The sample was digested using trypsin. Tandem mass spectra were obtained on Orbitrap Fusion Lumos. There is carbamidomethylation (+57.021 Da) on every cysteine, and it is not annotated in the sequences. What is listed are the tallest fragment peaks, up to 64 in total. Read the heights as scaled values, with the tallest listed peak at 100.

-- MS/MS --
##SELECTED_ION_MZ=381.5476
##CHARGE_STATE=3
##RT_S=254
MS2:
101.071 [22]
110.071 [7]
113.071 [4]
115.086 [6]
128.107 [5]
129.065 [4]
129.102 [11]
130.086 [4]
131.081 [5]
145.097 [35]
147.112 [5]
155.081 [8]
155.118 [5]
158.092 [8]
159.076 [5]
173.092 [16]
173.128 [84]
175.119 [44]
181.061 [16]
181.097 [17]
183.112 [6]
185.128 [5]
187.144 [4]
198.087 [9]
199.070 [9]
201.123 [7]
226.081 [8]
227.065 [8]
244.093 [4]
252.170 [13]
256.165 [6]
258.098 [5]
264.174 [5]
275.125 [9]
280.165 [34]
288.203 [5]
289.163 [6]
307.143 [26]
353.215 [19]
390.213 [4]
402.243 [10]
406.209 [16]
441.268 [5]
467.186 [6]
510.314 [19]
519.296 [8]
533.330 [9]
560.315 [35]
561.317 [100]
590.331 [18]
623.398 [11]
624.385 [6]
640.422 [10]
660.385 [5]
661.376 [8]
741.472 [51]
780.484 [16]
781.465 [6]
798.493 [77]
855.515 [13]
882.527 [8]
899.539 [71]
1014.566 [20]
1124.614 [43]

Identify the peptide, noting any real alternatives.
QDTGTLRPVR [firm]

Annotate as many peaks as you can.
101.071 = a1+, 158.092 = y1-NH3+, 175.119 = y1+, 226.081 = b2-H2O+, 227.065 = b2-NH3+, 244.093 = b2+, 264.174 = y4++, 441.268 = y8-H2O++, 510.314 = y4-NH3+, 623.398 = y5-NH3+, 640.422 = y5+, 741.472 = y6+, 780.484 = y7-H2O+, 781.465 = y7-NH3+, 798.493 = y7+, 899.539 = y8+, 1014.566 = y9+

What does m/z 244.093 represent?
m/z 244.093 is identified as b2+, representing the first 2 residues (QD), charge 1+.

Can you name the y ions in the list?
y1, y4, y5, y6, y7, y8 and y9.

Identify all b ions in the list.
b2.